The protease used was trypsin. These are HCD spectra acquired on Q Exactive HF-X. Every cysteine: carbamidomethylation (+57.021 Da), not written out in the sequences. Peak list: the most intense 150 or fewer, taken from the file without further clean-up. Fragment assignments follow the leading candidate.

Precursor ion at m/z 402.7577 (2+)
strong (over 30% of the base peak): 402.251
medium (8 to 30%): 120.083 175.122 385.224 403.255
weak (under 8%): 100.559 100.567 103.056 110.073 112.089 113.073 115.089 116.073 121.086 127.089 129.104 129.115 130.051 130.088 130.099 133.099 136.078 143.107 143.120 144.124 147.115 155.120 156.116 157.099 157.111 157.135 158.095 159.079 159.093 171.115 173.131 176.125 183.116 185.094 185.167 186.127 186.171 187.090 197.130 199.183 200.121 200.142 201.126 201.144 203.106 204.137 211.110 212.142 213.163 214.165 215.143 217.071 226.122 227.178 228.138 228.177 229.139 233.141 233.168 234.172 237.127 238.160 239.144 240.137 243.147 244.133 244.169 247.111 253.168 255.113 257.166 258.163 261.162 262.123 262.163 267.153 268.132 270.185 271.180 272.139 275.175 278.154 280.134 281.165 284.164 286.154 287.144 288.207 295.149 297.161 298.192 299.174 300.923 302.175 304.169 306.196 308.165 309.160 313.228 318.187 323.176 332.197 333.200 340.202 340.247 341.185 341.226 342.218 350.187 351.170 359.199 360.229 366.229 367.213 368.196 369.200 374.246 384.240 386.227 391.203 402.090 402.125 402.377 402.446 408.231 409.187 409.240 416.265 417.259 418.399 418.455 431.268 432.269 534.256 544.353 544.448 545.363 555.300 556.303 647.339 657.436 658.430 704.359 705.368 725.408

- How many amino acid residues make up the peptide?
  Length: 8 residues.

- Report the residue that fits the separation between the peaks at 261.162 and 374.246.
  Gap 113.084: leucine or isoleucine (L/I), residue mass 113.084.

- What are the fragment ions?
  147.12 y1 +K, 204.14 y2 +G, 275.18 y3 +A, 332.20 y4 +G, 431.27 y5 +V, 544.35 y6 +L, 657.44 y7 +L, 261.16 b2 +FL, 374.25 b3 +L, 129.10 y1-H2O, 130.09 y1-NH3, 186.13 y2-H2O, 257.17 y3-H2O, 233.17 a2, 228.14 int VGA, 270.19 int LVG, 341.23 int LVGA, 120.08 imm(F), 121.09 imm(F) isotope, 229.14 int VGA isotope, 234.17 a2 isotope, 262.16 b2 isotope, 333.20 y4 isotope, 432.27 y5 isotope

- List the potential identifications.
  FLLVGAGK
Probability correct: 99%

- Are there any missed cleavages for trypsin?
  No site was missed.

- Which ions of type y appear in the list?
  y1, y2, y3, y4, y5, y6 and y7.